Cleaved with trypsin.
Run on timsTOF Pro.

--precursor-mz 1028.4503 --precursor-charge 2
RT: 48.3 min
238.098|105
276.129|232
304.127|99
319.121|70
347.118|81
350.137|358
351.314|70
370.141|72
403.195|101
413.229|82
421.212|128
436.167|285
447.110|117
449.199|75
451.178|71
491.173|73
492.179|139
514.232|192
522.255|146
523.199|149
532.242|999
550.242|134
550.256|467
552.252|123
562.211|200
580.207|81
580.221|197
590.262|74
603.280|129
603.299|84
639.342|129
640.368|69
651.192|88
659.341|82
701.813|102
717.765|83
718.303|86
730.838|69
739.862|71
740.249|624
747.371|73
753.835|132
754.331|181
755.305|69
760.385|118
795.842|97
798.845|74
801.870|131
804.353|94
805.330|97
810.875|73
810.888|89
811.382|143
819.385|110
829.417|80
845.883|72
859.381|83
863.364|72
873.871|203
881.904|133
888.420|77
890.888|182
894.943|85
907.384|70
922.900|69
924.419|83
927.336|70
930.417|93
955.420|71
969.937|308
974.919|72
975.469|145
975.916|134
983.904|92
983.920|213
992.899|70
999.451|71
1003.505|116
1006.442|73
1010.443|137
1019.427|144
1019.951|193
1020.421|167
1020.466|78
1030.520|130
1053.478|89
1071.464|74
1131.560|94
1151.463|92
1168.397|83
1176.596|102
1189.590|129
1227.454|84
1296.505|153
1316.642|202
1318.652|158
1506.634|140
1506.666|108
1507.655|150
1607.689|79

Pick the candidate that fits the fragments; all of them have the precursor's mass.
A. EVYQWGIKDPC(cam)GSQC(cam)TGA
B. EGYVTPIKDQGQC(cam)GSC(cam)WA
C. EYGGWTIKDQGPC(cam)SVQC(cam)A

Best fit: B

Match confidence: 0.99
Fragment assignments:
- 436.167: y3
- 523.199: y4
- 580.221: y5
- 740.249: y6
- 1168.397: y10
- 1296.505: y11
- 1506.634: y13
- 753.835: y13^2+
- 1607.689: y14
- 804.353: y14^2+
- 350.137: b3
- 449.199: b4
- 550.256: b5
- 760.385: b7
- 1003.505: b9
- 1131.560: b10
- 1316.642: b12
- 810.875: b15^2+
- 890.888: b16^2+
- 983.920: b17^2+
- 562.211: y5-H2O
- 795.842: y14-NH3^2+
- 955.420: y17-NH3^2+
- 532.242: b5-H2O
- 801.870: b15-H2O^2+
- 974.919: b17-H2O^2+
- 522.255: a5
- 1019.427: precursor-H2O^2+
- 1019.951: precursor-NH3^2+
- 319.121: internal-C(cam)W-CO
- 347.118: internal-C(cam)W
- 491.173: internal-GSC(cam)W
- 639.342: internal-PIKDQG
- 754.331: y13^2+ M+1
- 811.382: b15^2+ M+1